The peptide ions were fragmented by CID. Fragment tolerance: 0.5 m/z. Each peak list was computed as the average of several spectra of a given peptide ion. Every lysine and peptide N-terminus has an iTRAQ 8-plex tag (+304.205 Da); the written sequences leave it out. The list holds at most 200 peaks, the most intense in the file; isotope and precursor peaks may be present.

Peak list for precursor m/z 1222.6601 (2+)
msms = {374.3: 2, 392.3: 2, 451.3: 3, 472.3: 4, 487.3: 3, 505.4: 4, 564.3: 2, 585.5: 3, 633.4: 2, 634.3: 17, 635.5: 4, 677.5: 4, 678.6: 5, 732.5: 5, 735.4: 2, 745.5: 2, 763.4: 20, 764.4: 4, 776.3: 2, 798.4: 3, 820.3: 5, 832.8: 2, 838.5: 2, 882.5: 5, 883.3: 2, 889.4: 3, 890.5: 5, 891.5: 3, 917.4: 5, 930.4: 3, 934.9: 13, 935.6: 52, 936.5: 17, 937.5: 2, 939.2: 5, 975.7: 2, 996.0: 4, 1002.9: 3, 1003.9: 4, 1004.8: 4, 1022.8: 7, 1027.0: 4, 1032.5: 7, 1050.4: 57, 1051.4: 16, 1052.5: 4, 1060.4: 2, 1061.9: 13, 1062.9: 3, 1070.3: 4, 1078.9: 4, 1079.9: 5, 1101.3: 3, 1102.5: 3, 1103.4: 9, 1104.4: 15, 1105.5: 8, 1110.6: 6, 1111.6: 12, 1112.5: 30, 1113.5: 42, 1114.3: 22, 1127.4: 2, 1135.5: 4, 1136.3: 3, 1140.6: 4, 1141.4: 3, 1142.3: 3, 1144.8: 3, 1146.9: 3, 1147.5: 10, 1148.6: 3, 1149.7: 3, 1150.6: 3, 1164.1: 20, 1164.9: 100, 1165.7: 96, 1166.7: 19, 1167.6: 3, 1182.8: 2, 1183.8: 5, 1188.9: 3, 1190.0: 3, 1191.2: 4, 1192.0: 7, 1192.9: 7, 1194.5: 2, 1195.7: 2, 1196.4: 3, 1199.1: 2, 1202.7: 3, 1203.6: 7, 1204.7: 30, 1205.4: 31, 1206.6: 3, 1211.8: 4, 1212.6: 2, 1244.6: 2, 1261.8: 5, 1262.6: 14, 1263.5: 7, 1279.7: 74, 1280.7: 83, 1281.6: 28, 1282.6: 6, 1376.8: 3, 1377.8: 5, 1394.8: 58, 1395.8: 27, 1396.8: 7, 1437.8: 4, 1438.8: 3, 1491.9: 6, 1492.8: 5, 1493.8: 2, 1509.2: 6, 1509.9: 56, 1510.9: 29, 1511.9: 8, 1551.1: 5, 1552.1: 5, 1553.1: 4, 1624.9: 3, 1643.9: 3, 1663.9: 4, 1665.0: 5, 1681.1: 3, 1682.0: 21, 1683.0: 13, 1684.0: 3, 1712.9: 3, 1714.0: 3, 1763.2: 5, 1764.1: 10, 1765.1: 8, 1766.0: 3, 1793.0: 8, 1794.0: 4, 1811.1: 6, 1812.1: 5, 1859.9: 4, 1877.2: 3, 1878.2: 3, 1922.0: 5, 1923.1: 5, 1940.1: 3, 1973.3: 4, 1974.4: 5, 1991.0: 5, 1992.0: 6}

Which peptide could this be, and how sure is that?
SLEEGDDDDKFLALLR 0.99

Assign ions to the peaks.
472.3 is y4, 585.5 is y5, 732.5 is y6, 1164.9 is y7, 1279.7 is y8, 1394.8 is y9, 1509.9 is y10, 1624.9 is y11, 1682.0 is y12, 1811.1 is y13, 1940.1 is y14, 392.3 is b1, 505.4 is b2, 634.3 is b3, 763.4 is b4, 820.3 is b5, 935.6 is b6, 1050.4 is b7, 1280.7 is b9, 1712.9 is b10, 1859.9 is b11, 1146.9 is y7-H2O, 1261.8 is y8-H2O, 1376.8 is y9-H2O, 1491.9 is y10-H2O, 1663.9 is y12-H2O, 1665.0 is y12-NH3, 1793.0 is y13-H2O, 1922.0 is y14-H2O, 487.3 is b2-H2O, 745.5 is b4-H2O, 1032.5 is b7-H2O, 1147.5 is b8-H2O, 1262.6 is b9-H2O, 735.4 is a4, 635.5 is b3 M+1, 764.4 is b4 M+1, 936.5 is b6 M+1, 1051.4 is b7 M+1, 1148.6 is b8-H2O M+1, 1263.5 is b9-H2O M+1, 1281.6 is b9 M+1, 1395.8 is y9 M+1, 1510.9 is y10 M+1, 1683.0 is y12 M+1, 1714.0 is b10 M+1, 1812.1 is y13 M+1

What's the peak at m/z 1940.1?
The annotation at m/z 1940.1 is y14, which stands for the last 14 residues (EEGDDDDKFLALLR), charge 1+.

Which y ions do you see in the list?
y4, y5, y6, y7, y8, y9, y10, y11, y12, y13 and y14.

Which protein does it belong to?
Annexin D1 (ANN1, Q9SYT0), residues 219 to 234.

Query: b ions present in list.
b1, b2, b3, b4, b5, b6, b7, b9, b10 and b11.